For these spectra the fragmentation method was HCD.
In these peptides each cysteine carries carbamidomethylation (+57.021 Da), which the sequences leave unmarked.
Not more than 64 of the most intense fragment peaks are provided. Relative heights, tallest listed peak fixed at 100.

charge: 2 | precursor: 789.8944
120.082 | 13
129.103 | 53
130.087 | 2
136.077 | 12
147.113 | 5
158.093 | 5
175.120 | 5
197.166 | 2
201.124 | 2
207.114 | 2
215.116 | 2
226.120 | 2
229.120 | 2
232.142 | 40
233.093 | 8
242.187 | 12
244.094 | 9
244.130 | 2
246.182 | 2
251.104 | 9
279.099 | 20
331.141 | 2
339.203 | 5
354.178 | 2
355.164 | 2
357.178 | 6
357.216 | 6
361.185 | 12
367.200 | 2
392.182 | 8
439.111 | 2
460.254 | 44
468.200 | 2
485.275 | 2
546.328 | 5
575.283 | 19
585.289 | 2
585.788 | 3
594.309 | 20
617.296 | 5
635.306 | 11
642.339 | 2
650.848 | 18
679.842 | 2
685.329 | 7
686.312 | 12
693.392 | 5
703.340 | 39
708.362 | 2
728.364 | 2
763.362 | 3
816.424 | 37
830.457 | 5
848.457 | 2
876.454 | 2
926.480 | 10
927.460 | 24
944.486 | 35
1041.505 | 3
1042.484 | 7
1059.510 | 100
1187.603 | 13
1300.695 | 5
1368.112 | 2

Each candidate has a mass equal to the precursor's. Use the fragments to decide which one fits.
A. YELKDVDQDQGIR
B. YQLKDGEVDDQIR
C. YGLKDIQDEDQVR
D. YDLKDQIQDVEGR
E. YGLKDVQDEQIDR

YDLKDQIQDVEGR, choice D. b and y ions that find a matching peak: 2 for A, 2 for B, 3 for C, 19 for D and 3 for E.

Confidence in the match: 99%
Annotation: 175.120 -> y1 +R, 232.142 -> y2 +G, 361.185 -> y3 +E, 460.254 -> y4 +V, 575.283 -> y5 +D, 703.340 -> y6 +Q, 816.424 -> y7 +I, 944.486 -> y8 +Q, 1059.510 -> y9 +D, 1187.603 -> y10 +K, 594.309 -> y10^2, 1300.695 -> y11 +L, 650.848 -> y11^2, 708.362 -> y12^2 +D, 279.099 -> b2 +YD, 392.182 -> b3 +L, 635.306 -> b5 +KD, 763.362 -> b6 +Q, 876.454 -> b7 +I, 158.093 -> y1-NH3, 215.116 -> y2-NH3, 685.329 -> y6-H2O, 686.312 -> y6-NH3, 926.480 -> y8-H2O, 927.460 -> y8-NH3, 1041.505 -> y9-H2O, 1042.484 -> y9-NH3, 585.788 -> y10-NH3^2, 642.339 -> y11-NH3^2, 617.296 -> b5-H2O, 251.104 -> a2, 848.457 -> a7, 201.124 -> int DL-CO, 229.120 -> int DL, 242.187 -> int LK, 244.094 -> int DQ, 244.130 -> int KD, 357.178 -> int DQI, 357.216 -> int DLK, 485.275 -> int LKDQ, 136.077 -> imm. Y